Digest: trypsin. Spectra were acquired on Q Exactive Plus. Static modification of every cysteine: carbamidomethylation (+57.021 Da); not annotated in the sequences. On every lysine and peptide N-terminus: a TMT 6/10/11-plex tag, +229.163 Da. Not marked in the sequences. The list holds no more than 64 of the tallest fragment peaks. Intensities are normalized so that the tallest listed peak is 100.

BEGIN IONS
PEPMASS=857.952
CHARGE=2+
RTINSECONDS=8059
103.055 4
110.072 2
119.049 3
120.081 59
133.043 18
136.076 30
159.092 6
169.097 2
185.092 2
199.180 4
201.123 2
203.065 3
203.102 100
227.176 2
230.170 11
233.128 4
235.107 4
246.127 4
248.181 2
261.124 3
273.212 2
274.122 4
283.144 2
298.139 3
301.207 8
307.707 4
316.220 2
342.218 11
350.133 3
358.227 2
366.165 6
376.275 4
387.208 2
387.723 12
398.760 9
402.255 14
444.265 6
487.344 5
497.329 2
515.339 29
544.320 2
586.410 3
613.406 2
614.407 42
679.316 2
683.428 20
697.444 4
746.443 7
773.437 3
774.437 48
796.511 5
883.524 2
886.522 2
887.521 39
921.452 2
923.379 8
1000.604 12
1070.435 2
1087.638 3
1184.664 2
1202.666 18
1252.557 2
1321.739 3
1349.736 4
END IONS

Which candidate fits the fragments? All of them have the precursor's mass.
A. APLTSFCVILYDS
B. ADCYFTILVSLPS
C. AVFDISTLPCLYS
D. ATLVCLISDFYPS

ATLVCLISDFYPS, listed as D. b and y ions matched in the spectrum: 1 for A, 2 for B, 1 for C and 12 for D.

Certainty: 0.99
Matched peaks:
* 203.102 = y2
* 366.165 = y3
* 301.207 = b1
* 402.255 = b2
* 515.339 = b3
* 614.407 = b4
* 774.437 = b5
* 887.521 = b6
* 1000.604 = b7
* 1087.638 = b8
* 1202.666 = b9
* 1349.736 = b10
* 185.092 = y2-H2O
* 497.329 = b3-H2O
* 1184.664 = b9-H2O
* 273.212 = a1
* 487.344 = a3
* 586.410 = a4
* 746.443 = a5
* 1321.739 = a10
* 199.180 = internal LI-CO
* 201.123 = internal IS
* 203.065 = internal SD
* 227.176 = internal LI
* 233.128 = internal YP-CO
* 246.127 = internal CL-CO
* 261.124 = internal YP
* 274.122 = internal CL
* 350.133 = internal SDF
* 387.208 = internal CLI
* 120.081 = imm. F
* 133.043 = imm. C(cam)
* 136.076 = imm. Y
* 230.170 = whole tag